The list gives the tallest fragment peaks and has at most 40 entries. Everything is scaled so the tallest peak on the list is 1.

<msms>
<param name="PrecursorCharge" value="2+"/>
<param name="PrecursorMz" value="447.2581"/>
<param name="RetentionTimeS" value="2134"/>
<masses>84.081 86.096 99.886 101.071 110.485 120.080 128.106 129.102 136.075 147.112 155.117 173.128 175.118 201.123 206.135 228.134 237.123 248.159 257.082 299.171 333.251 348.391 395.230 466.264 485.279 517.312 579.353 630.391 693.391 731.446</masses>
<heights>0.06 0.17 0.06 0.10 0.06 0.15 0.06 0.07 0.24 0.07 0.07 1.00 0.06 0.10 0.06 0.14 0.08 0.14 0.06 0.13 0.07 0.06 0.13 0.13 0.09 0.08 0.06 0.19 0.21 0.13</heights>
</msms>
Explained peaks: 84.081 -> immonium K-NH3, 86.096 -> immonium L/I, 120.080 -> immonium F, 129.102 -> y1-H2O, 147.112 -> y1, 173.128 -> a2, 201.123 -> b2, 228.134 -> int(NL), 248.159 -> y2, 299.171 -> int(NLA), 395.230 -> y3, 466.264 -> y4, 579.353 -> y5, 693.391 -> y6
Sequence: TVNLAFTK (prob. 99%)
Calculated monoisotopic mass: 892.5018 Da
Intensity explained: 63%
Bonds covered: 6 of 7
Order not shown by the fragments: T1-V2

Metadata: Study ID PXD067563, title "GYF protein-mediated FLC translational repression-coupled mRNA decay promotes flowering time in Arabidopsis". Sample from Arabidopsis thaliana. Sample details: material: seedlings; time: 1 week old; genotype: wild type; treatment: GFP-Trap pull-down; extract: GFP-Trap immunoprecipitate, on-bead digest. Protease: trypsin. Note that the data were acquired on Orbitrap Eclipse with HCD fragmentation.